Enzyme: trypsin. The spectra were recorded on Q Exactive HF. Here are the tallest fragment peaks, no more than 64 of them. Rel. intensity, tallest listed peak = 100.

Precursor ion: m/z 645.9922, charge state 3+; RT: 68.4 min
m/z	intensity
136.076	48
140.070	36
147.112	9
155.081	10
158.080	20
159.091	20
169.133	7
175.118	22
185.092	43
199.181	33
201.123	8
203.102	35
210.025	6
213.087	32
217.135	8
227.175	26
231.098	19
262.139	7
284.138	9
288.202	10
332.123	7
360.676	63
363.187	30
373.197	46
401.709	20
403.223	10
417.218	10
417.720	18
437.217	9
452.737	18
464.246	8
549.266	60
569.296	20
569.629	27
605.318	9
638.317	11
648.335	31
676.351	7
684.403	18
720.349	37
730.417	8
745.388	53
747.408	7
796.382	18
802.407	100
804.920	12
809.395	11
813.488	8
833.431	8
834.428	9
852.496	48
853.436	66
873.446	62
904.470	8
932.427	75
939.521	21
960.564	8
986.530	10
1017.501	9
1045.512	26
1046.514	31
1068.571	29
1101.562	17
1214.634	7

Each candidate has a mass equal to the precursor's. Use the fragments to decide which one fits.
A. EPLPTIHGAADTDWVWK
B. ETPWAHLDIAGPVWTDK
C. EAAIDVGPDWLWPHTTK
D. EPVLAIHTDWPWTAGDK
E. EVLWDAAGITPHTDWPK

Answer: B, ETPWAHLDIAGPVWTDK. For the b and y ions, the match counts are 3 for A, 17 for B, 2 for C, 3 for D and 1 for E.

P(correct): 99%
Peak identities: {"y1": 147.11, "y2": 262.14, "y3": 363.19, "y4": 549.27, "y5": 648.34, "y6": 745.39, "y6++": 373.20, "y7": 802.41, "y7++": 401.71, "y8": 873.45, "y9": 986.53, "y10": 1101.56, "y11": 1214.63, "y12++": 676.35, "y14++": 804.92, "y15++": 853.44, "y15+++": 569.30, "b2": 231.10, "b2-H2O": 213.09, "b8-H2O": 932.43, "b9-H2O": 1045.51, "a2": 203.10, "internal GP": 155.08, "internal PW": 284.14, "internal AHLD": 437.22, "internal PWAHL": 605.32, "internal PWAHLD": 720.35, "W immonium": 159.09, "y15+++ M+1": 569.63, "b9-H2O M+1": 1046.51}